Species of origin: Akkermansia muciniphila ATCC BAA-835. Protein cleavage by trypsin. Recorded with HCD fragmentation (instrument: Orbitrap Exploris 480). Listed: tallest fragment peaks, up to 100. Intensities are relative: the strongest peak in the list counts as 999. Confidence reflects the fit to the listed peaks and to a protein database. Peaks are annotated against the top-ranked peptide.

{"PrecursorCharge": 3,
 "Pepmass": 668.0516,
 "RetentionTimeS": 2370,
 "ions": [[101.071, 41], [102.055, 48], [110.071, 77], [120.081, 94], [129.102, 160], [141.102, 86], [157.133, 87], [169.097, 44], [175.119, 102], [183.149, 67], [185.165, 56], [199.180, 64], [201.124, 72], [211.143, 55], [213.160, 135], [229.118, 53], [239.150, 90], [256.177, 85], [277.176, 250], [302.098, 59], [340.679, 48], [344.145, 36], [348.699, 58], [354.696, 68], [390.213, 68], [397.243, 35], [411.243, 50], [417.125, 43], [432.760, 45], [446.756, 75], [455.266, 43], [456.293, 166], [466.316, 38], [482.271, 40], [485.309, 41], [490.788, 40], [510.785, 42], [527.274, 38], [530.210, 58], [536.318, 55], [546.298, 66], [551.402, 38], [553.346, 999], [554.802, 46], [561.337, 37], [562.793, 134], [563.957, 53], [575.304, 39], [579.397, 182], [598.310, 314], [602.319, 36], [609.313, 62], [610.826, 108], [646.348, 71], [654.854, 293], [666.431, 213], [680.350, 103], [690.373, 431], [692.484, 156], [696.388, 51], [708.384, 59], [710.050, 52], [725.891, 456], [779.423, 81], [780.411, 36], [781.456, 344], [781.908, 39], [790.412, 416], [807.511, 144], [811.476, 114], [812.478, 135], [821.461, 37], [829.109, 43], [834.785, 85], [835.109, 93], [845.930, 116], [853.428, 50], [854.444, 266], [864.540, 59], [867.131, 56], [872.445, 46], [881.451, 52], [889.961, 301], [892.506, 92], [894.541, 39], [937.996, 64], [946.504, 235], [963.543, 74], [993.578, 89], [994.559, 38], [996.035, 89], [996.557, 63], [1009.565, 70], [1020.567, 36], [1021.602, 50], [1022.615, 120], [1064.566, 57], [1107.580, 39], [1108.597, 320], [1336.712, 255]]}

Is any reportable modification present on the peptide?
None.

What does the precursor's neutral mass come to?
2001.133 Da, where the mass equals 3 times (m/z − 1.00728).

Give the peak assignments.
102.055 (immonium E); 120.081 (b2-17(2+)); 175.119 (y1); 239.150 (b2-17); 256.177 (b2); 277.176 (y5(2+)); 302.098 (DGE internal); 344.145 (DLD internal); 417.125 (DGED internal); 456.293 (y4); 466.316 (b4); 536.318 (y5-17); 546.298 (b10-17(2+)); 551.402 (a5); 553.346 (y5); 554.802 (b10(2+)); 579.397 (b5); 598.310 (y11(2+)); 666.431 (y6); 692.484 (b6); 781.456 (y7); 807.511 (b7); 864.540 (b8); 894.541 (y8); 993.578 (b9); 1009.565 (y9); 1108.597 (b10); 1336.712 (b12)

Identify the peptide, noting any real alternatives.
VRPLILDGEDLDLPPALR (confidence 99%)
Probably co-isolated: APFNLHVLAQEAALAALEDREHVR, charge 4, m/z 668.36; its peaks: 169.097 (b2); 411.243 (y3); 680.350 (b6); 696.388 (y5); 779.423 (b7); 892.506 (b8); 963.543 (b9)